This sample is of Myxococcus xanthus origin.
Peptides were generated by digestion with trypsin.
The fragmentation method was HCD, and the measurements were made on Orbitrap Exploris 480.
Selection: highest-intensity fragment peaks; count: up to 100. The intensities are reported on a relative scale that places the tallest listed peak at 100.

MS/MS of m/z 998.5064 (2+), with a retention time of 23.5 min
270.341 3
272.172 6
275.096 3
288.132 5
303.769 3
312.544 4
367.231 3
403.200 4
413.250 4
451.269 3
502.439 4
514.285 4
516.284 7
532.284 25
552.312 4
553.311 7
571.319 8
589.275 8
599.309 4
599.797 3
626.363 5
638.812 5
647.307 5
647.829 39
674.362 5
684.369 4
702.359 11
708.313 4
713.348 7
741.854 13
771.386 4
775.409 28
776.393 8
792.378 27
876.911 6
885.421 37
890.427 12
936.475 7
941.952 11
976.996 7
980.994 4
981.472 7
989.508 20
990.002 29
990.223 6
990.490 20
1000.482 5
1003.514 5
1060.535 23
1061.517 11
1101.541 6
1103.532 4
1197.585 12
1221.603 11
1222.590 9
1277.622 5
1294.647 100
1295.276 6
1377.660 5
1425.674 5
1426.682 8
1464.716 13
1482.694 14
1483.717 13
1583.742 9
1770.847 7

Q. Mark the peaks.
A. y4 (532.284), y5 +D (647.307), y6 +K (775.409), y7 +D (890.427), y8 +L (1003.514), y9 +G (1060.535), y10 +H (1197.585), y10^2+ (599.309), y11 +P (1294.647), y11^2+ (647.829), y12 +M (1425.674), y12^2+ (713.348), y13 +G (1482.694), y13^2+ (741.854), y14 +T (1583.742), y14^2+ (792.378), y15^2+ +W (885.421), y16^2+ +L (941.952), b3 +ILW (413.250), b5 +TG (571.319), b6 +M (702.359), b8 +PH (936.475), b11 +GLD (1221.603), b13 +KD (1464.716), y11-NH3 (1277.622), y11-H2O^2+ (638.812), y15-NH3^2+ (876.911), b5-H2O (553.311), a6 (674.362), parent-H2O^2+ (989.508), parent-NH3^2+ (990.002), int. WT (288.132), y12 isotope (1426.682)

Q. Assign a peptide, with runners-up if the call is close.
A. ILWTGMPHGLDKDQTQR, confident, 99%